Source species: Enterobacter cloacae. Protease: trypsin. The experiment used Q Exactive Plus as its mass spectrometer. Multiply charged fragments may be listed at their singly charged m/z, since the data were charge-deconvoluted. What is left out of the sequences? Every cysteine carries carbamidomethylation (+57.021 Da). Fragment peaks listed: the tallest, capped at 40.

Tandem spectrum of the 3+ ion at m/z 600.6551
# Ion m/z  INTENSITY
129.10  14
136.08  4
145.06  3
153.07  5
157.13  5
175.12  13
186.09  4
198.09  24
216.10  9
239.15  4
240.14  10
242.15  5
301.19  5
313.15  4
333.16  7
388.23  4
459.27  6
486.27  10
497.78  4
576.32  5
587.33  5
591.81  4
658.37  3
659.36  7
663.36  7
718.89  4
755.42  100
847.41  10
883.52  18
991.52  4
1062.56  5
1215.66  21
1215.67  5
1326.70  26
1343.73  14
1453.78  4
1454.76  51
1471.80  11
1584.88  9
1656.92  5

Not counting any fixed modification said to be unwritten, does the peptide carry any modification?
Modifications to report: none.

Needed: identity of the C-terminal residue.
Arginine (R).

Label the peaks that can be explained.
175.12,y1
388.23,y3
459.27,y4
587.33,y5
658.37,y6
755.42,y7
883.52,y8
1215.66,y11
1343.73,y12
1471.80,y13
1584.88,y14
145.06,b2
216.10,b3
497.78,y9-NH3++
1326.70,y12-NH3
1454.76,y13-NH3
198.09,b3-H2O
186.09,int(QG)
242.15,int(LQ)
333.16,int(QGF)

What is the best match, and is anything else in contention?
  GSALQQGFQKPAQAVNR (prob. 99%)

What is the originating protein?
Translation initiation factor IF-2 (infB, A0A7H9K0H0), residues 297 to 313.

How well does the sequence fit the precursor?
With a calculated m/z of 600.6552, the error comes to -0.2 ppm.

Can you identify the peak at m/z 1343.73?
The signal at m/z 1343.73 is annotated y12: the last 12 residues (QGFQKPAQAVNR), charge 1+.

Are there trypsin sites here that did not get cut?
None.